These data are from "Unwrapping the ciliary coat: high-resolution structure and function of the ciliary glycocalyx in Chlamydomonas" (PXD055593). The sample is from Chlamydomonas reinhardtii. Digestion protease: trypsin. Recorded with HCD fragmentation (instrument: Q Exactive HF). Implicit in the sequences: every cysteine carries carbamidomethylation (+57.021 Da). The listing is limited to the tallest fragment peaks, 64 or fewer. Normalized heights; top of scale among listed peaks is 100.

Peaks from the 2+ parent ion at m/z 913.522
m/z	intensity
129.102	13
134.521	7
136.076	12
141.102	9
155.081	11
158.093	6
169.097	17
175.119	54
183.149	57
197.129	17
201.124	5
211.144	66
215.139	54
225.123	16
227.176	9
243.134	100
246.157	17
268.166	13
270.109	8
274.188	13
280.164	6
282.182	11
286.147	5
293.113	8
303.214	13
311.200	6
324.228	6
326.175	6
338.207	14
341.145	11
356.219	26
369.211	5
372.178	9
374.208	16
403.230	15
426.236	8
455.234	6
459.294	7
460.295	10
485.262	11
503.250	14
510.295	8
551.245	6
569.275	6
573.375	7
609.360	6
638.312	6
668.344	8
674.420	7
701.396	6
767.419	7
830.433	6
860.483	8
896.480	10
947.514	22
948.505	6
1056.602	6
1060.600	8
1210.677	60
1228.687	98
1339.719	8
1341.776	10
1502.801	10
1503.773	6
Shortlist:
1. ELLELPALSGETIATIR (99%)
Mods: none
Elemental formula: C81H140N20O27
Theoretical neutral mass: 1825.0197 Da
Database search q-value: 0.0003
Protein match: PF6 protein (CHLRE_10g434400v5, Q9ATK5)
Residues: 1779-1795
Protein's organism: Chlamydomonas reinhardtii
Precursor neutral mass: 1825.029 Da
Stretches of unproven order: E1-L2, P6-A7, G10-E11, I13-I16
Ions assigned:
ion	m/z
b(2)	243.134
y(12)	1228.687
internal LP	211.144
y(12)-H2O	1210.677
internal LP-CO	183.149
a(2)	215.139
y(1)	175.119
b(3)	356.219
y(9)	947.514
internal PA	169.097
b(2)-H2O	225.123
b(3)-H2O	338.207
internal LPA	282.182
b(4)	485.262
y(13)	1341.776
internal PA-CO	141.102
internal LL	227.176
y(10)	1060.600
y(8)	860.483
internal PALSG	426.236
y(6)	674.420
y(5)	573.375
y(1)-NH3	158.093
internal PALS	369.211
internal LS	201.124